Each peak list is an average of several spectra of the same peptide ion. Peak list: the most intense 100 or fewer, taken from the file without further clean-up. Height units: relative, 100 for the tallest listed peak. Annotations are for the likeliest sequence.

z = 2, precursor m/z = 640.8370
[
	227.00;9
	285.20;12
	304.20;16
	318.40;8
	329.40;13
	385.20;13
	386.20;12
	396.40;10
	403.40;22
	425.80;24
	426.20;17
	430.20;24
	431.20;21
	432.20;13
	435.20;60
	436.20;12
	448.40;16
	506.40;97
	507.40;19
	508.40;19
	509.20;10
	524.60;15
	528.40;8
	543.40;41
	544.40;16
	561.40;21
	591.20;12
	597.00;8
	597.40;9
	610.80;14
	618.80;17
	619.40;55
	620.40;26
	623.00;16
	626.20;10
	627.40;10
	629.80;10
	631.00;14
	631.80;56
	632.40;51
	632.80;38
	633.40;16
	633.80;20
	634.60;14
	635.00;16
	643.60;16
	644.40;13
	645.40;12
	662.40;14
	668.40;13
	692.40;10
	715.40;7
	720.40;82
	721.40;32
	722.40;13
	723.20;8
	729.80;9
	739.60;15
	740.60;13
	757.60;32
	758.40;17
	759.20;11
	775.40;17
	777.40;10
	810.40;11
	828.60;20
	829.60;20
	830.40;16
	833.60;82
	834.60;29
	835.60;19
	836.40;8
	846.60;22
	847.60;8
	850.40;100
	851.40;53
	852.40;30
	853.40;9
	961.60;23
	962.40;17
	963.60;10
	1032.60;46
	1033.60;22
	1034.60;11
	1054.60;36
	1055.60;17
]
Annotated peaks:
mz,ion
304.20,y2 +ER
435.20,y3 +M
506.40,y4 +A
619.40,y5 +L
720.40,y6 +T
833.60,y7 +L
961.60,y9 +GA
1032.60,y10 +A
448.40,b5
561.40,b6 +L
662.40,b7 +T
846.60,b9 +LA
430.20,b5-H2O
543.40,b6-H2O
631.80,p-H2O 2+
436.20,y3 M+1
507.40,y4 M+1
544.40,b6-H2O M+1
620.40,y5 M+1
721.40,y6 M+1
834.60,y7 M+1
847.60,b9 M+1
962.40,y9 M+1
1033.60,y10 M+1
Peptide matches:
#1 FTAGALTLAMER, 99%
Mods: none
Elemental formula: C56H93N15O17S
Intensity explained: 44%

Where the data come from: Organism of origin: Danio rerio. MS/MS fragmentation: CID. Fragments were measured at unit resolution, so match them within 0.5 m/z.